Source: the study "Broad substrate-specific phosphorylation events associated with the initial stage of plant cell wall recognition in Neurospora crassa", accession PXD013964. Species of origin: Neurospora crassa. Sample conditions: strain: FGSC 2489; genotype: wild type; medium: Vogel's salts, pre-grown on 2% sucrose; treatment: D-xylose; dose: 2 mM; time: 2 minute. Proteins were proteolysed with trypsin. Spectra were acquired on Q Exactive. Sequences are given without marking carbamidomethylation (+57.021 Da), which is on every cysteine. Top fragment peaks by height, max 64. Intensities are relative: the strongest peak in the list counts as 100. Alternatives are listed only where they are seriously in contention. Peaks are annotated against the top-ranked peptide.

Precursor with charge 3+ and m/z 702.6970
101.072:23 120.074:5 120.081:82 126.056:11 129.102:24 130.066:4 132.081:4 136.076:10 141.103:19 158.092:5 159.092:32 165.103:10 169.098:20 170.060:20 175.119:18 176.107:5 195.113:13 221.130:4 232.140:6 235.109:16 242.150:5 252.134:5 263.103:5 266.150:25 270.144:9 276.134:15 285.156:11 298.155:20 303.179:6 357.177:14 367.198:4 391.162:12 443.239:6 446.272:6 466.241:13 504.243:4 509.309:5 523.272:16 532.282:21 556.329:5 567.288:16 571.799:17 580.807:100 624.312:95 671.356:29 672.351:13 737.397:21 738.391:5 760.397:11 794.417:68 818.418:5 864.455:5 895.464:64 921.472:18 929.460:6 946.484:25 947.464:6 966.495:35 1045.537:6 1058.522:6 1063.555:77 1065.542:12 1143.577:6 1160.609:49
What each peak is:
  175.119 y1 +R
  232.140 y2 +G
  303.179 y3 +A
  466.241 y4 +Y
  567.288 y5 +T
  624.312 y6 +G
  737.397 y7 +L
  794.417 y8 +G
  895.464 y9 +T
  966.495 y10 +A
  1063.555 y11 +P
  532.282 y11^2
  1160.609 y12 +P
  580.807 y12^2
  158.092 b2^2 +WK
  443.239 b4 +GA
  556.329 b5 +I
  671.356 b6 +D
  818.418 b7 +F
  946.484 b8 +Q
  1045.537 y11-H2O
  523.272 y11-H2O^2
  1143.577 y12-NH3
  571.799 y12-H2O^2
  298.155 b2-NH3
  929.460 b8-NH3
  141.103 internal PA-CO
  169.098 internal PA
  195.113 internal PP
  235.109 internal YA
  242.150 internal GAI
  252.134 internal PAT-H2O
  263.103 internal DF
  266.150 internal PPA
  270.144 internal PAT
  276.134 internal FQ
  357.177 internal GAID
  367.198 internal PPAT
  391.162 internal DFQ
  504.243 internal IDFQ
  101.072 imm(Q)
  120.081 imm(F)
  136.076 imm(Y)
  159.092 imm(W)
Peptide call: WKGAIDFQPPATGLGTYAGR
Assignment confidence: 0.99
Not ruled out: none found
Modified residues: none
Theoretical neutral mass: 2105.0694 Da
Error: -0.1 ppm
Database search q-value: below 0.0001
Organism: Neurospora crassa
Stretches of unproven order: W1-K2, G3-A4